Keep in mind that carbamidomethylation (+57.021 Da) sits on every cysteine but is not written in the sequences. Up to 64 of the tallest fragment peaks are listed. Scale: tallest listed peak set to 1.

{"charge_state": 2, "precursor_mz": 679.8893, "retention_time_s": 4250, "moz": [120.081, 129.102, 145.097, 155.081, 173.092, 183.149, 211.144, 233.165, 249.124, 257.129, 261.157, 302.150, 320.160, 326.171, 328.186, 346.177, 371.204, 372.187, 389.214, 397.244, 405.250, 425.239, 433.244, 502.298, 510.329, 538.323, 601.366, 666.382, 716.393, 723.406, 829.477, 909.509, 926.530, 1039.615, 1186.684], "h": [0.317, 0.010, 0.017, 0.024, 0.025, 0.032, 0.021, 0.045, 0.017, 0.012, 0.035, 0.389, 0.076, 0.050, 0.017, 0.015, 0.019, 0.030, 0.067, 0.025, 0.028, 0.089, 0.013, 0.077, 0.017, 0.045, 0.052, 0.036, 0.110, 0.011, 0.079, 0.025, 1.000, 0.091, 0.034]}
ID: ATFLPLDVIQGGK
ID confidence: 0.99
Alternative assignments: nothing close
Formula: C63H103N15O18 | Precursor mass error: +2.6 ppm | Explained intensity: 96% | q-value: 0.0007 | Observed mass: 1357.764 Da
Annotation:
* 926.530 = y_9
* 302.150 = b_3-H2O
* 120.081 = imm F
* 716.393 = y_7
* 1039.615 = y_10
* 425.239 = int. PLDV
* 829.477 = y_8
* 502.298 = y_5
* 320.160 = b_3
* 389.214 = y_4
* 601.366 = y_6
* 326.171 = int. PLD
* 538.323 = int. PLDVI
* 666.382 = int. PLDVIQ
* 261.157 = y_3
* 1186.684 = y_11
* 183.149 = int. LP-CO
* 372.187 = y_4-NH3
* 405.250 = a_4
* 173.092 = b_2
* 909.509 = y_9-NH3
* 155.081 = b_2-H2O
* 211.144 = int. LP
* 371.204 = y_4-H2O
* 145.097 = a_2
* 249.124 = int. TF
* 328.186 = int. LDV
* 433.244 = b_4
* 129.102 = y_1-H2O

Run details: The peptides come from proteins digested with trypsin. The instrument used was Orbitrap Exploris 480.